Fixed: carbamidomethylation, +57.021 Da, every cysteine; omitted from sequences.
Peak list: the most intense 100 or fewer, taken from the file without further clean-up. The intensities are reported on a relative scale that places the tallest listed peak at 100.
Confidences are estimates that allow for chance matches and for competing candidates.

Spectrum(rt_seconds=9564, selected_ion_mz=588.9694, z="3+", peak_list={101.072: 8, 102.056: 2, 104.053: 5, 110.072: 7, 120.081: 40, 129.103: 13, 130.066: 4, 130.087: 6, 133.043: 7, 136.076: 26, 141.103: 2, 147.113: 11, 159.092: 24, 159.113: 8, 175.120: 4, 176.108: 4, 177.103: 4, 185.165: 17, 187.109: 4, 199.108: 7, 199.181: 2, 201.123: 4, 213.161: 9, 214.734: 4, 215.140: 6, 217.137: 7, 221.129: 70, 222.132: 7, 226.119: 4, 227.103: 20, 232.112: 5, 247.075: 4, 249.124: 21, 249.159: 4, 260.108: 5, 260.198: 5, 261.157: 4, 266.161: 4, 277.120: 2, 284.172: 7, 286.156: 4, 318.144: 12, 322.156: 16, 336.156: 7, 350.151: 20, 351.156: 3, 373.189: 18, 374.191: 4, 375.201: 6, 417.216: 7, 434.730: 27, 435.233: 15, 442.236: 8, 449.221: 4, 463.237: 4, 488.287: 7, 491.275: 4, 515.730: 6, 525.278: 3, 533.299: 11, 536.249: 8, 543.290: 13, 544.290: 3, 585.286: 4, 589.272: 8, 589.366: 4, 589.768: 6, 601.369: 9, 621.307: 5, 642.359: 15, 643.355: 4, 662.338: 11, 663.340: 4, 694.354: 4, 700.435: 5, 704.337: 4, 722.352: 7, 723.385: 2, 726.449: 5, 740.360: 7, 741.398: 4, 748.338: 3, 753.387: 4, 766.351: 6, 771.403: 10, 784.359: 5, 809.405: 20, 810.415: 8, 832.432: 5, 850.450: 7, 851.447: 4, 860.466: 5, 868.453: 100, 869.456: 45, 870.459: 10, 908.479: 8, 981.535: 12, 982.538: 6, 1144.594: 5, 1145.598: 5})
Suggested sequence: no reliable match

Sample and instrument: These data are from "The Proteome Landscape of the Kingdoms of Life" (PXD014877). Conditions of this sample: organism: Gallus gallus; fraction: high-pH fraction 7. Digestion was done with trypsin. The spectra come from Q Exactive, and fragmentation was by HCD.